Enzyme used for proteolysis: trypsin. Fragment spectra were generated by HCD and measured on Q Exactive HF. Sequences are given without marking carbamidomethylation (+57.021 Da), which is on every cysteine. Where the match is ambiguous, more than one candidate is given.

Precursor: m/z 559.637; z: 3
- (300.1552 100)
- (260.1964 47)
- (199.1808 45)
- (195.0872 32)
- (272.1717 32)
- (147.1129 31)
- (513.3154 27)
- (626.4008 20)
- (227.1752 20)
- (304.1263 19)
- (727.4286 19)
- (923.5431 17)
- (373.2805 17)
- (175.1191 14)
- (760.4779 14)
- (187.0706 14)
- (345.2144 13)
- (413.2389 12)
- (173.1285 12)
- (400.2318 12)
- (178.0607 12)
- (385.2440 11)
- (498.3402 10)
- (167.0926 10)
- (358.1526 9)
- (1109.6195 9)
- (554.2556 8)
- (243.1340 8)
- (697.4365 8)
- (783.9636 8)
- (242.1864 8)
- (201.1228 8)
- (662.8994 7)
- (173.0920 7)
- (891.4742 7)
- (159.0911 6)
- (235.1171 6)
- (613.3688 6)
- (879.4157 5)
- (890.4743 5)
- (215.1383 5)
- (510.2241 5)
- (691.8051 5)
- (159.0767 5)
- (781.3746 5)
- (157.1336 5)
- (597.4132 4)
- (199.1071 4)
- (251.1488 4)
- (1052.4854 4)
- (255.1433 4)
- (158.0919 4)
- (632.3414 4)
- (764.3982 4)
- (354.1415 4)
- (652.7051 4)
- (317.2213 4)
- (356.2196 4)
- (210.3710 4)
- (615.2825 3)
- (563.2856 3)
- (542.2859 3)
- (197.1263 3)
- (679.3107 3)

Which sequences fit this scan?
TVSHEPLDTALLQPR
Confidence: almost certain, 99%

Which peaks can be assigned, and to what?
158.0919  y1-17
173.1285  a2
175.1191  y1
201.1228  b2
255.1433  y2-17
272.1717  y2
354.1415  internal SHE
400.2318  y3
513.3154  y4
554.2556  b5
626.4008  y5
697.4365  y6
764.3982  b7
879.4157  b8

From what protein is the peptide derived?
Ubiquitin like modifier activating enzyme 7 (UBA7, F6Q4D3), residues 261 to 275.

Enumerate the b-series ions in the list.
b2, b5, b7 and b8.

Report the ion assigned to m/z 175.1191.
m/z 175.1191 is labelled y1, which refers to the last residue (R), charge 1+.

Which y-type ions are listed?
y1, y2, y3, y4, y5 and y6.